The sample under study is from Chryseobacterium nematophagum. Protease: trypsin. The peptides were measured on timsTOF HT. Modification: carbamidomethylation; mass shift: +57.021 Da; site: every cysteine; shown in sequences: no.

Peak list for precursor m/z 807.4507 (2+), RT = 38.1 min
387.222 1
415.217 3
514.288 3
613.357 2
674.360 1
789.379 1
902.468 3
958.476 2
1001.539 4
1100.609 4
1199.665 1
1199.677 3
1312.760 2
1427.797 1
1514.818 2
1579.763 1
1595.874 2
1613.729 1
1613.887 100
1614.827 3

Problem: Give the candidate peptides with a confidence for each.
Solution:
1) VSDIVVVLDREQGGK, 0.99

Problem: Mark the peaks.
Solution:
387.222: a4
415.217: b4
514.288: b5
613.357: b6
674.360: y6
789.379: y7
902.468: y8
1001.539: y9
1100.609: y10
1199.677: y11
1312.760: y12
1427.797: y13
1514.818: y14
1613.887: precursor